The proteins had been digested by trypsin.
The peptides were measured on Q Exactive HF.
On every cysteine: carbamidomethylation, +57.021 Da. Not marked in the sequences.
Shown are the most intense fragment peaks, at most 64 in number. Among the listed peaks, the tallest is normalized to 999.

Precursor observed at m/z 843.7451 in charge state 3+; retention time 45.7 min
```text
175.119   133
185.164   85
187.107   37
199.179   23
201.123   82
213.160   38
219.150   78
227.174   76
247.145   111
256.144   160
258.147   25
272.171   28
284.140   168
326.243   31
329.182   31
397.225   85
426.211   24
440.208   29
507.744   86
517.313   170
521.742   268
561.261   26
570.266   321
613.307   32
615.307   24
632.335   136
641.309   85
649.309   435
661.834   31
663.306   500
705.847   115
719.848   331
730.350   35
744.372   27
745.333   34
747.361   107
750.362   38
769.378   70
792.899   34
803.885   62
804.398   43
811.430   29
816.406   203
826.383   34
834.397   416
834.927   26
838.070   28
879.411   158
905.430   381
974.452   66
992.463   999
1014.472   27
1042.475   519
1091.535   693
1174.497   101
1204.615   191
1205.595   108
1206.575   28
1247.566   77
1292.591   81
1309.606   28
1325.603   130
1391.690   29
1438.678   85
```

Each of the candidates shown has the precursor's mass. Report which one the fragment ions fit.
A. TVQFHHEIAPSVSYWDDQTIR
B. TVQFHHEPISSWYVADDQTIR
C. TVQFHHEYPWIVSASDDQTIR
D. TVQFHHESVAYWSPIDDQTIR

Answer: C, TVQFHHEYPWIVSASDDQTIR. Ion types: b and y; matched: 11 for A, 10 for B, 24 for C and 10 for D.

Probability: 99%
Peaks accounted for: 175.12: y1 | 185.16: internal IV-CO | 187.11: internal VS | 201.12: b2 | 213.16: internal IV | 256.14: internal PW-CO | 258.15: internal VSA | 284.14: internal PW | 329.18: b3 | 397.23: internal PWI | 440.21: b7++ | 517.31: y4 | 521.74: b8++ | 561.26: b9-H2O++ | 570.27: b9++ | 613.31: b5 | 615.31: y5-NH3 | 632.34: y5 | 663.31: b10++ | 719.85: b11++ | 744.37: y13++ | 747.36: y6 | 750.36: b6 | 769.38: b12++ | 803.89: b13-H2O++ | 834.40: y7 | 838.07: parent-NH3+++ | 879.41: b7 | 905.43: y8 | 974.45: y9-H2O | 992.46: y9 | 1014.47: a8 | 1042.48: b8 | 1091.54: y10 | 1204.62: y11 | 1325.60: b10 | 1438.68: b11